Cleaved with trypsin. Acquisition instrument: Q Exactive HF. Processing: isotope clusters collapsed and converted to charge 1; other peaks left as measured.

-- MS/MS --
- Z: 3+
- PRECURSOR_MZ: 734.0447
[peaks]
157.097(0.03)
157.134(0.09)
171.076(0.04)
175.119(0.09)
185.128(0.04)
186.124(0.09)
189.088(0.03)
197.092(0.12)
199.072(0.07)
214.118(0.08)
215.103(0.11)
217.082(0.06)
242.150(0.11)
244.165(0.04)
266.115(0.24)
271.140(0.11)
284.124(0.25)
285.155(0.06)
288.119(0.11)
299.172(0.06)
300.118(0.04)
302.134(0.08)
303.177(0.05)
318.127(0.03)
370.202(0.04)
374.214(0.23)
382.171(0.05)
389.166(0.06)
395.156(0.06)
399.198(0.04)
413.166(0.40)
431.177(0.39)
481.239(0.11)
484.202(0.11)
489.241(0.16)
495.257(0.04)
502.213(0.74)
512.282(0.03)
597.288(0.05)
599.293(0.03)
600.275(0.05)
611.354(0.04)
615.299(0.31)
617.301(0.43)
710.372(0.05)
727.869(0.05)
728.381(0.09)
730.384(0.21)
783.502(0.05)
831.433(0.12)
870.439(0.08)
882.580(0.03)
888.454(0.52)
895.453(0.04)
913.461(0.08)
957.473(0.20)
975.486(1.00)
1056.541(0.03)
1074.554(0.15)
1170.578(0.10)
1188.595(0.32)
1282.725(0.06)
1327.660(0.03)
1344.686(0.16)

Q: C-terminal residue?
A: Arginine [R].

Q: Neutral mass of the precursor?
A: The value is 2199.112 Da, the product of (m/z − 1.00728) and 3.

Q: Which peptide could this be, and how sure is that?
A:
1. (ac)-ATSEAILQGVNVSGTIQDAQR	very high, 99%

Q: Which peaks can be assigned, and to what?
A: 157.097 = GV internal; 157.134 = AI-CO internal; 171.076 = TS-H2O internal; 175.119 = y1+; 185.128 = AI internal; 186.124 = VN-CO internal; 189.088 = TS internal; 197.092 = b2-H2O+; 199.072 = SE-H2O internal; 214.118 = VN internal; 215.103 = b2+; 217.082 = SE internal; 242.150 = LQ internal; 271.140 = GVN internal; 284.124 = b3-H2O+; 285.155 = QGV internal; 288.119 = SEA internal; 299.172 = LQG internal; 300.118 = TSE-H2O internal; 302.134 = b3+; 303.177 = y2+; 318.127 = TSE internal; 374.214 = y3+; 389.166 = TSEA internal; 399.198 = QGVN internal; 413.166 = b4-H2O+; 431.177 = b4+; 484.202 = b5-H2O+; 489.241 = y4+; 502.213 = b5+; 597.288 = b6-H2O+; 599.293 = y5-H2O+; 600.275 = y5-NH3+; 615.299 = b6+; 617.301 = y5+; 710.372 = b7-H2O+; 727.869 = y14-H2O++; 728.381 = b7+; 730.384 = y6+; 831.433 = y7+; 870.439 = y8-H2O+; 888.454 = y8+; 895.453 = b9-H2O+; 913.461 = b9+; 957.473 = y9-H2O+; 975.486 = y9+; 1056.541 = y10-H2O+; 1074.554 = y10+; 1170.578 = y11-H2O+; 1188.595 = y11+; 1327.660 = y13-NH3+; 1344.686 = y13+

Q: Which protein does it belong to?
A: Malate synthase (BJF96_g3770, A0A2J8DR94), residues 2 to 22.